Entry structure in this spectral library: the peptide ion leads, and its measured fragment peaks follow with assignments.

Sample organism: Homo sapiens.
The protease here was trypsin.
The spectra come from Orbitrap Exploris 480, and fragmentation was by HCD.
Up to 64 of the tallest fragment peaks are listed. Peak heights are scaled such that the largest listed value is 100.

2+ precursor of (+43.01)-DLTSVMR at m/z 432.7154
120.080	7	?
129.102	5	?
130.086	3	?
131.045	23	a(1)
136.075	9	?
141.065	27	?
147.112	3	?
152.107	2	?
158.092	5	y(1)-17
159.040	20	b(1)
159.112	3	int. SV-28
169.133	3	?
171.076	4	int. TS-18
174.069	4	?
175.118	38	y(1)
183.112	7	?
187.107	5	int. SV
187.143	6	int. LT-28
189.087	2	int. TS
197.128	4	int. LT-18
199.179	2	?
201.123	38	?
212.139	6	?
215.138	3	int. LT
226.118	5	?
227.019	7	?
227.101	4	?
229.118	5	?
240.134	10	?
244.129	3	a(2)
255.144	5	?
256.166	2	?
270.145	4	?
272.123	15	b(2)
272.170	3	?
284.160	6	?
288.154	2	y(5)-18(2+)
288.202	3	?
289.132	16	y(2)-17
297.155	8	y(5)(2+)
306.159	14	y(2)
327.165	5	?
355.162	4	b(3)-18
373.169	2	b(3)
388.199	3	y(3)-17
405.226	19	y(3)
424.178	3	?
470.306	12	?
474.244	2	y(4)-18
492.258	72	y(4)
531.271	2	?
549.279	4	?
557.283	6	?
569.373	5	?
575.293	5	y(5)-18
576.282	4	y(5)-17
593.305	100	y(5)
603.294	9	?
626.396	25	?
688.379	3	y(6)-18
689.370	2	?
698.368	3	?
706.388	17	y(6)
725.462	4	?
Reliability: 0.90

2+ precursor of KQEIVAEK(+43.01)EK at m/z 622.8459
127.086	7	?
129.066	4	?
129.102	100	y(1)-18
130.086	9	y(1)-17
132.077	6	?
147.112	19	y(1)
167.092	22	?
175.118	3	?
195.112	5	?
205.096	4	?
212.113	5	?
212.138	4	?
222.123	8	?
227.013	6	?
230.113	4	?
234.145	4	?
239.150	15	b(2)-18
240.133	25	b(2)-17
257.159	11	b(2)
258.108	8	?
258.144	12	y(2)-18
276.155	9	y(2)
295.151	5	?
323.145	6	?
354.163	4	?
368.191	6	b(3)-18
369.174	4	b(3)-17
371.190	5	int. QEI
386.201	7	b(3)
404.248	8	?
430.228	5	y(3)-17
447.253	5	y(3)
499.285	4	b(4)
533.289	5	?
576.303	4	y(4)
598.356	8	b(5)
604.327	12	?
630.307	7	y(5)-17
647.331	13	y(5)
703.396	10	?
729.373	6	y(6)-17
746.401	9	y(6)
766.357	5	?
798.438	6	b(7)
799.426	4	?
815.460	3	?
816.468	12	?
817.448	4	?
842.465	5	y(7)-17
858.451	4	?
859.469	9	?
922.440	4	?
927.506	4	?
945.521	28	?
971.484	11	?
986.503	3	?
988.528	8	y(8)
1055.564	5	?
1056.542	10	?
1057.569	5	?
1073.588	18	?
1099.565	11	y(9)-17
1100.555	4	?
1116.595	6	y(9)
Reliability: 0.90